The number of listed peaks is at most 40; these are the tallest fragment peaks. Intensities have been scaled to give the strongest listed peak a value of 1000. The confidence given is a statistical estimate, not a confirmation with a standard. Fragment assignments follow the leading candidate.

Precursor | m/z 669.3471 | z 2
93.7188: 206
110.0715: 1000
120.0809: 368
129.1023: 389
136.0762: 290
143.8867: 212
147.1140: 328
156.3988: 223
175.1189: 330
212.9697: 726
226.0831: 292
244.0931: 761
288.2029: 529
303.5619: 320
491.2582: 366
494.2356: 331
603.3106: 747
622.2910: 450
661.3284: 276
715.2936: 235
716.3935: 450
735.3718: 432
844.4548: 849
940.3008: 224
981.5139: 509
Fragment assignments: 175.12 [y_1 +R], 288.20 [y_2 +L], 603.31 [y_5 +GEE], 716.39 [y_6 +L], 844.45 [y_7 +Q], 981.51 [y_8 +H], 491.26 [y_8++], 244.09 [b_3 +[Formyl]-GSA], 494.24 [b_5 +LH], 622.29 [b_6 +Q], 735.37 [b_7 +L], 226.08 [b_3-H2O], 110.07 [H immonium]
Shortlist: {"[Formyl]-GSALHQLGEELR": "probable"}
PTMs: formylation on the N-terminus
Elemental formula: C56H92N18O20
Calculated mass: 1336.6735 Da
Precursor error: +4.6 ppm
Backbone bonds with an ion: 7 of 11
From protein: Epiplakin 1 (EPPK1, A0A3Q1LMV9)
Neutral mass: 1336.680 Da

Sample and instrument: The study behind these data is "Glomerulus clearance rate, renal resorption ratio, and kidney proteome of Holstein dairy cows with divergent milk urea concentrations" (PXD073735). Sample organism: Bos taurus. Sample conditions: strain: German Holstein; material: kidney cortex and medulla; medium: total mixed ration, 15% crude protein. Peptides were produced with trypsin as the protease. The mass spectrometer used for acquisition was Q Exactive HF.